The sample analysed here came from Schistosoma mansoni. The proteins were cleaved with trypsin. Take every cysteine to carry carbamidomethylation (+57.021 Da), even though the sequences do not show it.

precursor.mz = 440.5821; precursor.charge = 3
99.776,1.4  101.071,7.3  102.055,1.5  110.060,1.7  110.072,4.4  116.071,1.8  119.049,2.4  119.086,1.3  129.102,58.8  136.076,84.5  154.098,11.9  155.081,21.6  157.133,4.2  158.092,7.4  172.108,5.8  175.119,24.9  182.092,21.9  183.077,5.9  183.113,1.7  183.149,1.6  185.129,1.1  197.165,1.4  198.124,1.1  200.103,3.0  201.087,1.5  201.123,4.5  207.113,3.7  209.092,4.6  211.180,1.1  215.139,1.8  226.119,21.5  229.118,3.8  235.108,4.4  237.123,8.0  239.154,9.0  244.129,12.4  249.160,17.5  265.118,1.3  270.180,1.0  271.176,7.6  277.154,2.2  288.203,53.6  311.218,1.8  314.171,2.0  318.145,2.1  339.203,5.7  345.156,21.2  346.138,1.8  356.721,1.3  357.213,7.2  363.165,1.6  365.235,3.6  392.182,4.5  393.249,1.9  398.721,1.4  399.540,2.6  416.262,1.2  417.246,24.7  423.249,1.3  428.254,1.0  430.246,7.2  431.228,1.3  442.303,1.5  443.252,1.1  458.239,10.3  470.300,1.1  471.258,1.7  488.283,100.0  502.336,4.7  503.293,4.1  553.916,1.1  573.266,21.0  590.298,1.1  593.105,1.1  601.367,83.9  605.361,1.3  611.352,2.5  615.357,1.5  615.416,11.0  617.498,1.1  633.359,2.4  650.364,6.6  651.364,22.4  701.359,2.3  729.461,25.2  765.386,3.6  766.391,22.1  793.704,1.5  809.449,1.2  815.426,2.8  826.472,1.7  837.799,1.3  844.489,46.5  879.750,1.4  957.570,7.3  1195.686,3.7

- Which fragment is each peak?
  - 101.071: a1
- 102.055: imm(E)
- 136.076: imm(Y)
- 157.133: internal LA-CO
- 158.092: y1-NH3
- 172.108: a2
- 175.119: y1
- 182.092: b2-H2O
- 183.077: b2-NH3
- 185.129: internal LA
- 200.103: b2
- 201.087: internal AE
- 201.123: internal ID-CO
- 207.113: internal AY-CO
- 229.118: internal ID
- 235.108: internal AY
- 244.129: internal DK
- 249.160: internal YI-CO
- 271.176: y2-NH3
- 277.154: internal YI
- 288.203: y2
- 314.171: internal LAE
- 345.156: b3-H2O
- 346.138: b3-NH3
- 356.721: y6-NH3++
- 357.213: internal IDK
- 363.165: b3
- 365.235: y6++
- 392.182: internal YID
- 417.246: y3
- 458.239: b4-H2O
- 470.300: internal IDKL
- 471.258: y4-NH3
- 488.283: y4
- 573.266: b5-H2O
- 601.367: y5
- 701.359: b6-H2O
- 729.461: y6
- 815.426: b7-NH3
- 826.472: y7-H2O
- 844.489: y7
- 957.570: y8

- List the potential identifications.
  QAYIDKLAELR (0.99)

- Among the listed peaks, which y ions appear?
  y1, y2, y3, y4, y5, y6, y7 and y8.

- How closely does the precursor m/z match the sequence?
  From the calculated m/z, 440.5821, an error of 0.0 ppm follows.

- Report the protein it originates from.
  Heat shock protein 70 (Hsp70)-4, putative (C4QFX9), residues 678 to 688.

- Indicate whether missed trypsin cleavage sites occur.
  It contains 1, located after K6.